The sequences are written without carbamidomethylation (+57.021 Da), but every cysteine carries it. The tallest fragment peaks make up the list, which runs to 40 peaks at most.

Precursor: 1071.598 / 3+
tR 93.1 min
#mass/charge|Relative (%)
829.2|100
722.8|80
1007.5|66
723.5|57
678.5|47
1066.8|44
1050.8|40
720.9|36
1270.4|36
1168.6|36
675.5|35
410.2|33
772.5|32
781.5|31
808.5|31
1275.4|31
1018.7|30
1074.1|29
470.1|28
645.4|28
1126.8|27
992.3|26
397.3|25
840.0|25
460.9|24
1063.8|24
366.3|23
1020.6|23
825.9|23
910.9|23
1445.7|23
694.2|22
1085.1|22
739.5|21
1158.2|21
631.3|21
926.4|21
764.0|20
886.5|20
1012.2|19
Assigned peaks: y14++ (722.8) | y6+ (678.5) | b10+ (1018.7) | b21++ (1020.6) | b14++ or y21-H2O+++ (694.2) | b24-H2O++ (1158.2) | y12++ (631.3)
Match: GTLLPRPGILPGDVVLGLPSSGVHSN[Deamidated]GFSLVR
P(correct): 0.50

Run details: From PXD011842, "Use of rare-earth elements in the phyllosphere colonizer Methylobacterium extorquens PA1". Source species: Methylorubrum extorquens PA1. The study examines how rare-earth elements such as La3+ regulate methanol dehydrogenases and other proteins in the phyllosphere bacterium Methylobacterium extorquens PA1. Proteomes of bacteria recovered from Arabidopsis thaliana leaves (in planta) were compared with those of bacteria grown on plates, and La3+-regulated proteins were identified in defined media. Digested with trypsin. Measured on Orbitrap Fusion (HCD). Low-resolution MS/MS; allow 0.5 m/z on fragment masses.